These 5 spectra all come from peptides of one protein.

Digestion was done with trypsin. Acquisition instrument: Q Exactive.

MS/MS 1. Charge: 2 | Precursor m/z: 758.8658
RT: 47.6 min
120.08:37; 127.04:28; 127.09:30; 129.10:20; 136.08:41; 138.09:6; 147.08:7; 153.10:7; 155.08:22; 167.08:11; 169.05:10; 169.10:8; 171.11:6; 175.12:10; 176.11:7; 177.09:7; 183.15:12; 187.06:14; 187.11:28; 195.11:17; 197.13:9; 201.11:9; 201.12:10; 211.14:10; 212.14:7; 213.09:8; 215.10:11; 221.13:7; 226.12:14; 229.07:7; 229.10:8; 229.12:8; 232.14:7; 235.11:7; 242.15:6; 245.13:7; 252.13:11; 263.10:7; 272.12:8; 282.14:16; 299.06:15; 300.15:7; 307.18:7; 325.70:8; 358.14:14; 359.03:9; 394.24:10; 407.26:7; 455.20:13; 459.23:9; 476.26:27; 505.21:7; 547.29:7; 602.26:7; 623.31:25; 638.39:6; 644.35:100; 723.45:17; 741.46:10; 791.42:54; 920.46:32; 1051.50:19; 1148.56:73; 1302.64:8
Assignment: DVGPPMEFPAPFGR
Estimated confidence: 99%
Explained peaks: y6 at 644.35, y10 at 1148.56, y7 at 791.42, imm. F at 120.08, y8 at 920.46, int GP-CO at 127.09, a2 at 187.11, y4 at 476.26, y11++ at 623.31, int GP at 155.08, y9 at 1051.50, int PP at 195.11, int PME at 358.14, int PPME at 455.20, int GPP at 252.13, b2 at 215.10, y1 at 175.12, int PM-CO at 201.11, y4-NH3 at 459.23, int PM at 229.10, b3 at 272.12, int PA at 169.10, y12 at 1302.64, y2 at 232.14, int PPMEF at 602.26, y5 at 547.29, int FP at 245.13, int PMEF at 505.21

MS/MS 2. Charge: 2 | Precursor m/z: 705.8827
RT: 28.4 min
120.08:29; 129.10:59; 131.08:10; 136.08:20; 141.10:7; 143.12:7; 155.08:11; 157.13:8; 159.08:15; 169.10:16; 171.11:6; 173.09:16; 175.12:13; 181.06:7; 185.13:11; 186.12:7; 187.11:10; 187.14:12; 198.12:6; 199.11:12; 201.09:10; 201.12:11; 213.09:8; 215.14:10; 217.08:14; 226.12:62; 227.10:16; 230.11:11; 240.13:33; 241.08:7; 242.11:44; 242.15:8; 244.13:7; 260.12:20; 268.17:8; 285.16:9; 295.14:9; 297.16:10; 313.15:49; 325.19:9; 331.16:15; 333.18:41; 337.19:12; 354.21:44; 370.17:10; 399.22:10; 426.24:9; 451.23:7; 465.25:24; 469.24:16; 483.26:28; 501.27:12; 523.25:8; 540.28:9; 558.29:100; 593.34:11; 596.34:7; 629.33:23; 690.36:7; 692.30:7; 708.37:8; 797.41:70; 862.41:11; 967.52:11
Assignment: SATALGIPAAPQKDA
Estimated confidence: 99%
Explained peaks: y5 at 558.29, y8 at 797.41, int PQ at 226.12, b4-H2O at 313.15, b3-H2O at 242.11, int PQK at 354.21, y3 at 333.18, int PAA at 240.13, b6-H2O at 483.26, int PAAPQ at 465.25, y6 at 629.33, b3 at 260.12, int PQKD at 469.24, int AT at 173.09, int PA at 169.10, b2 at 159.08, b4 at 331.16, b6 at 501.27, int PAAP at 337.19, y10 at 967.52, int PAAPQK at 593.34, int AT-H2O at 155.08, int AL at 185.13, a2 at 131.08, int APQ at 297.16, y5-H2O at 540.28, int AL-CO at 157.13, int ALG at 242.15, int GIP at 268.17, int PA-CO at 141.10, int LG-CO at 143.12, int KD at 244.13, b7-H2O at 596.34, int LG at 171.11, int PQ-CO at 198.12

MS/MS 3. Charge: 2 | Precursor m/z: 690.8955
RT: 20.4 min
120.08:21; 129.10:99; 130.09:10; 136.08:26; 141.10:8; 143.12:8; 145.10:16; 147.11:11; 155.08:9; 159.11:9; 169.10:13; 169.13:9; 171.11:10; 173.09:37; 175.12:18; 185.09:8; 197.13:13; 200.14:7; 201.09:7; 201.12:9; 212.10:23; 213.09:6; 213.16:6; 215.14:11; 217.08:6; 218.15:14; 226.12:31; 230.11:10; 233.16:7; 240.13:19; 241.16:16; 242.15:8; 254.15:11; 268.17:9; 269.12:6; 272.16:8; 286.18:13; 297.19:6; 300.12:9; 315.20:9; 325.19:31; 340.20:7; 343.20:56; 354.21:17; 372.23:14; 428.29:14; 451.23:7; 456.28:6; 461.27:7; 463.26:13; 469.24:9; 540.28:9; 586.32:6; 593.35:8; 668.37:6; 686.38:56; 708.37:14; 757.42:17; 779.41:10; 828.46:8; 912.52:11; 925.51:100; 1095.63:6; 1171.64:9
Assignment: TALGIPAAPQKDAK
Estimated confidence: 99%
Explained peaks: y9 at 925.51, y1-H2O at 129.10, b4 at 343.20, y6 at 686.38, b2 at 173.09, b4-H2O at 325.19, int PQ at 226.12, int PAA at 240.13, y7 at 757.42, a2 at 145.10, a5 at 428.29, y2 at 218.15, int PA at 169.10, y9++ at 463.26, b3 at 286.18, y1 at 147.11, y1-NH3 at 130.09, int LG at 171.11, b3-H2O at 268.17, y2-NH3 at 201.12, a4 at 315.20, int PQKDA at 540.28, b2-H2O at 155.08, int PQKD at 469.24, y8 at 828.46, int PAAPQK at 593.35, int PA-CO at 141.10, int LG-CO at 143.12, int ALG at 242.15, y4 at 461.27, y2-H2O at 200.14, y6-H2O at 668.37, b5 at 456.28

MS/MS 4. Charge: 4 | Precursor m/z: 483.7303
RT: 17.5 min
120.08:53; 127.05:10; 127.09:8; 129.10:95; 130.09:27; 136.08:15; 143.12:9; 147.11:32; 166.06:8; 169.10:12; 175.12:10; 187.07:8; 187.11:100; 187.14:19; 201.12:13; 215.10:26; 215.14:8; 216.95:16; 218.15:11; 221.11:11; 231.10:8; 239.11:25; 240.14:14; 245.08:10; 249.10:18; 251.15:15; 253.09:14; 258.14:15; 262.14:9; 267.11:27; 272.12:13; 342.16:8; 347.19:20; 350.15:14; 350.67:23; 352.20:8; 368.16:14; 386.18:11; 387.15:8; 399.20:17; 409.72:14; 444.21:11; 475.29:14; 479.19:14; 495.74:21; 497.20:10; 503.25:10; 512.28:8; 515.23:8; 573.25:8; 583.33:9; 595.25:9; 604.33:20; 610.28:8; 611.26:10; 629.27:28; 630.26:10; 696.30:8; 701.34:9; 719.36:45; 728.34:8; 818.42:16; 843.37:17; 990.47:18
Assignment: FTHEGGVDVGDVDEKAEK
Estimated confidence: 99%
Explained peaks: y1-H2O at 129.10, imm. F at 120.08, y6 at 719.36, y1 at 147.11, b6 at 629.27, y1-NH3 at 130.09, y9++ at 495.74, y5 at 604.33, y3 at 347.19, y9 at 990.47, b8 at 843.37, y7 at 818.42, y2-H2O at 258.14, y7++ at 409.72, y4 at 475.29, int GVD at 272.12, b3 at 386.18, int DEKA at 444.21, b6-H2O at 611.26, y6-H2O at 701.34, b7 at 728.34, b4 at 515.23, int DVGD at 387.15

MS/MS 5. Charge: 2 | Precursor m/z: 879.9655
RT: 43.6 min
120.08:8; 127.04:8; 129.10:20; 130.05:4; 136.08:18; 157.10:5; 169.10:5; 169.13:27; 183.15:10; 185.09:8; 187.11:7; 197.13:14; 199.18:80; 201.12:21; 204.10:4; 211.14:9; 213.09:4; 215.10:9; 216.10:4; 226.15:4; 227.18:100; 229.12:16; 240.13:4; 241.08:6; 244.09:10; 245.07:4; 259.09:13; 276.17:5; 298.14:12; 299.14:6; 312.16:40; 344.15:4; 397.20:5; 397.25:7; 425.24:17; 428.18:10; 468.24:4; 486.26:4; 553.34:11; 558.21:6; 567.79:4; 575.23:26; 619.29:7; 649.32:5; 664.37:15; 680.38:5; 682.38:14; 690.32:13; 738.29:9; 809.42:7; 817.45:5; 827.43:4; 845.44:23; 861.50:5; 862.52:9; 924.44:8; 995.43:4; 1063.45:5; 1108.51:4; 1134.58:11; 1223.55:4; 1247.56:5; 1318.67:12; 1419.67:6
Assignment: LLIPVDLKEYPSNEE
Estimated confidence: 99%
Explained peaks: b2 at 227.18, a2 at 199.18, int PVD at 312.16, y5 at 575.23, imm. Y at 136.08, int IPVD at 425.24, int PVDLKE at 682.38, y2-H2O at 259.09, int PVDLK at 553.34, int PSNE at 428.18, y6 at 738.29, int PSN at 299.14, y5-NH3 at 558.21, y12 at 1419.67, y10 at 1223.55, y9 at 1108.51, y8 at 995.43, y1-H2O at 130.05, int DLKE at 486.26

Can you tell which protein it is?
ATP citrate synthase (AA0117_g249, A0A177DSJ7, Alternaria alternata).

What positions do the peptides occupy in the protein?
FTHEGGVDVGDVDEKAEK (153-170), LLIPVDLKEYPSNEE (171-185), SATALGIPAAPQKDA (265-279), TALGIPAAPQKDAK (267-280), DVGPPMEFPAPFGR (284-297).

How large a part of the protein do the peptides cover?
Of the 486 residues in the protein, the peptides cover 63, or 13%.